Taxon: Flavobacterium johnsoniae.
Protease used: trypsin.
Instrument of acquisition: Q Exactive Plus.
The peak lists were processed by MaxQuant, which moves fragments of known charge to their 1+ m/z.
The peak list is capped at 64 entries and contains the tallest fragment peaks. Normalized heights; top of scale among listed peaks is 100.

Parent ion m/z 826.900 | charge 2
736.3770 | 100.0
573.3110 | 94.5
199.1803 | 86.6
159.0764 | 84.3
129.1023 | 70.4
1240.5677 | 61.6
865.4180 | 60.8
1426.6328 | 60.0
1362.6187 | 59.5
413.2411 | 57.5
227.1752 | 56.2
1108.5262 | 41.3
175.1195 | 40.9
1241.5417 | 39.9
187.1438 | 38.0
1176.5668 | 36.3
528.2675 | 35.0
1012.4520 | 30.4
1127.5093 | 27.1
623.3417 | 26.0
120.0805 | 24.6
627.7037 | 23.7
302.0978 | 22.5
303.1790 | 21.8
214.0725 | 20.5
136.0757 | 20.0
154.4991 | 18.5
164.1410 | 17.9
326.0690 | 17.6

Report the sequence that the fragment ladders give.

From precursor m/z 826.900 and charge 2+, the neutral mass comes to 1651.785 Da.

y series, read from the C-terminus, beginning at water plus a proton (19.018):
y1 175.1195: +156.1017 = R
y2 303.1790: +128.0595 = Q
y? 573.3110: +270.1320 = a gap (could be N + R, in either order)
y? 736.3770: +163.0660 = Y
y? 865.4180: +129.0410 = E
y? 1012.4520: +147.0340 = M(+15.99)
y? 1240.5677: +228.1157 = a gap (could be D + L/I, or E + V, in either order)
y? 1426.6328: +186.0651 = E(+57.02)
Remaining mass between the last y ion and MH+: 226.16 = tentatively L/I + L/I

b fragments, read from the N-terminus, starting with one proton (1.007):
b2 227.1752: +226.1679 = tentatively L/I + L/I
b3 413.2411: +186.0659 = E(+57.02)
b4 528.2675: +115.0264 = D

From b 528.2675, y 1012.4520 and the neutral mass: 113.08 = L/I

These steps get as far as [226.1679]E[+57.0215]DLM[+15.9949]EY[270.1320]QR, leaving the gaps open. Mass does not tell L from I, so L stands for either.

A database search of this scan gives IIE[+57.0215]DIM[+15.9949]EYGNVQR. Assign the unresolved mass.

- II: calculated 226.168, observed 226.1679
- GNV: calculated 270.133, observed 270.1320
Total: 1651.788 Da calculated, 1651.785 Da from the precursor.

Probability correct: 90%
Peaks accounted for:
- y1, 175.1195
- y2, 303.1790
- y5, 573.3110
- y6, 736.3770
- y7, 865.4180
- y8, 1012.4520
- y10, 1240.5677
- y11, 1426.6328
- b2, 227.1752
- b3, 413.2411
- b4, 528.2675
- y10-64, 1176.5668
- b5-18, 623.3417
- a2, 199.1803
- internal-E[+57.0215]D, 302.0978
- Imm-Y, 136.0757